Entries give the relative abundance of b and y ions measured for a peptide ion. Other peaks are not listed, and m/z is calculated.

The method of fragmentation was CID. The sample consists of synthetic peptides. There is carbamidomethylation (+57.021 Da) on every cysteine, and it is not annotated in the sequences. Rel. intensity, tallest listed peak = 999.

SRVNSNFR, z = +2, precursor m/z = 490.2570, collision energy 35
[175.1190, 230] y(1)
[244.1404, 203] b(2)
[262.1348, 54] y(4)++
[322.1874, 135] y(2)
[343.2088, 67] b(3)
[403.2012, 67] b(7)++
[436.2303, 122] y(3)
[446.7410, 135] y(7)++
[457.2518, 189] b(4)
[523.2623, 230] y(4)
[544.2838, 122] b(5)
[637.3052, 648] y(5)
[658.3267, 459] b(6)
[736.3737, 999] y(6)
[805.3951, 324] b(7)

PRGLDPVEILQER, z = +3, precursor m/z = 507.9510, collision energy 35
[175.1190, 30] y(1)
[270.1505, 20] b(5)++
[273.1557, 40] y(4)++
[304.1616, 150] y(2)
[318.6768, 170] b(6)++
[329.6978, 140] y(5)++
[368.2110, 509] b(7)++
[394.2191, 170] y(6)++
[424.2667, 10] b(4)
[432.2201, 999] y(3)
[443.7533, 20] y(7)++
[489.2744, 779] b(9)++
[492.2797, 130] y(8)++
[539.2936, 150] b(5)
[545.3042, 769] y(4)
[606.3351, 10] y(10)++
[609.8457, 210] b(11)++
[636.3464, 130] b(6)
[658.3882, 240] y(5)
[674.3670, 70] b(12)++
[735.4148, 200] b(7)
[787.4308, 420] y(6)
[864.4574, 130] b(8)
[977.5414, 40] b(9)

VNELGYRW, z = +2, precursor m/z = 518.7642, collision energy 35
[205.0972, 270] y(1)
[214.1186, 180] b(2)
[291.1452, 10] y(4)++
[343.1612, 260] b(3)
[361.1983, 170] y(2)
[412.2085, 80] y(6)++
[416.7192, 130] b(7)++
[456.2453, 350] b(4)
[469.2299, 90] y(7)++
[513.2667, 50] b(5)
[524.2616, 80] y(3)
[581.2831, 999] y(4)
[676.3301, 969] b(6)
[694.3671, 450] y(5)
[823.4097, 400] y(6)
[832.4312, 240] b(7)
[937.4526, 60] y(7)